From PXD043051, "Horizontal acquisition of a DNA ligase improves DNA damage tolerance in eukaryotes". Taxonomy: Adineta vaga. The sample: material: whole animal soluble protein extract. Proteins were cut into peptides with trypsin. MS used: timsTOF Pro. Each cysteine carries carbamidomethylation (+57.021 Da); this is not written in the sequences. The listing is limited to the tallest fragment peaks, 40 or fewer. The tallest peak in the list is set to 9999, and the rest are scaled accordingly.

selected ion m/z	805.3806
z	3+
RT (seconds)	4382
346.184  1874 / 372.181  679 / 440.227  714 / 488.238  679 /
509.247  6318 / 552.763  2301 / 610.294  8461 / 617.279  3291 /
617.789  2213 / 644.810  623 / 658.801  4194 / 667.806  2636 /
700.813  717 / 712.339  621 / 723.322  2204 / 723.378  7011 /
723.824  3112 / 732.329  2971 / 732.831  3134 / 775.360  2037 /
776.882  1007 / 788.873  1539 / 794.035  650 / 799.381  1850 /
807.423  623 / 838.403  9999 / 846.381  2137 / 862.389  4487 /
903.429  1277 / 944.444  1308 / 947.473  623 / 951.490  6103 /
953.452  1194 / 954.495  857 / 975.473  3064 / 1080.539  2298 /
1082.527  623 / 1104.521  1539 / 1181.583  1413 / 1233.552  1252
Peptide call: RPGEMGFSIEETELDLTYGNR 99%
Modified residues: none | Chemical formula: C103H160N28O37S | Calculated mass: 2413.1220 Da | Error: -0.8 ppm | Matched intensity: 91% | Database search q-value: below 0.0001 | Observed mass: 2413.120 Da
Annotated peaks: {"346.18": "y3", "440.23": "b4", "488.24": "b9 2+", "509.25": "y4", "552.76": "b10 2+", "610.29": "y5", "617.28": "b11 2+", "658.80": "b12-H2O 2+", "667.81": "b12 2+", "723.32": "b13-H2O 2+", "723.38": "y6", "723.82": "b13-NH3 2+", "732.33": "b13 2+", "732.83": "b13 2+ M+1", "775.36": "b7", "776.88": "y13 2+", "788.87": "b14 2+", "799.38": "precursor-H2O 3+", "838.40": "y7", "846.38": "b15 2+", "862.39": "b8", "944.44": "b17-H2O 2+", "947.47": "a9", "951.49": "y8", "953.45": "b17 2+", "975.47": "b9", "1080.54": "y9", "1104.52": "b10", "1181.58": "y10", "1233.55": "b11"}